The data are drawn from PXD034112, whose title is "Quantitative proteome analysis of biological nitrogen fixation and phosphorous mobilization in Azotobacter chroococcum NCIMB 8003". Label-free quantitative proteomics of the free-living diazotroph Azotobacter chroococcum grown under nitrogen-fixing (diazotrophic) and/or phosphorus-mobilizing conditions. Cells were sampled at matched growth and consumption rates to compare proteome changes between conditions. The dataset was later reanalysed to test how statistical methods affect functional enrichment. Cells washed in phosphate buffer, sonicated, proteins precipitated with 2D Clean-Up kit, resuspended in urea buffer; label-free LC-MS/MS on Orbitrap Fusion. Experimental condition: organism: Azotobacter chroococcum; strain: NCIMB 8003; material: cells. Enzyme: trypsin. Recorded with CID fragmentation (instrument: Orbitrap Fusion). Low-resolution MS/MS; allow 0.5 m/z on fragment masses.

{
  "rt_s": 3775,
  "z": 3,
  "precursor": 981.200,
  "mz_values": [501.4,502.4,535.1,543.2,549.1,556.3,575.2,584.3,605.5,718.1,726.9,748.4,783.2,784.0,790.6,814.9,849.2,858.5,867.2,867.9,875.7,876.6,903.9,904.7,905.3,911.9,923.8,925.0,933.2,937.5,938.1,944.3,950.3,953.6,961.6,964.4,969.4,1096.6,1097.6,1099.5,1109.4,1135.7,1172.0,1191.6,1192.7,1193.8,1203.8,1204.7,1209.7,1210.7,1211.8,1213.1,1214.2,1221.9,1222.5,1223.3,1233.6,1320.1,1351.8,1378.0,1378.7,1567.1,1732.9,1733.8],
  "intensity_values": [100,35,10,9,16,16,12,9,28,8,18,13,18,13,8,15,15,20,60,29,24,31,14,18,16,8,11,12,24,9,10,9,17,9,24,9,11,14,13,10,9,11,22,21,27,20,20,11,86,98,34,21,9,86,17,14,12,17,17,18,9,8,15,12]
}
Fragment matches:
  501.4 y5
  875.7 y8
  1191.6 y12
  1732.9 y16
  867.2 y16 2+
  923.8 y17 2+
  584.3 b5
  1096.6 b10
  549.1 b10 2+
  1209.7 b11
  605.5 b11 2+
  783.2 b14 2+
  904.7 b16 2+
  933.2 b17 2+
  1172.0 b21 2+
  1192.7 b11-NH3
  502.4 y5 iso1
  1193.8 b11-NH3 iso1
  1733.8 y16 iso1
Suggested sequence: IKNDLAARDVIPEEWGGTTQFVPVSAK
Confidence in the match: 90%
Could also be: n/a
Modifications: none
Calculated mass: 2940.5345 Da
Explained intensity: 41%
Bonds covered: 10 of 26
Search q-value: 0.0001
Order not fixed by the main ion series: I1-L5, A6-V10, P12-E14, Q20-F21, P23-K27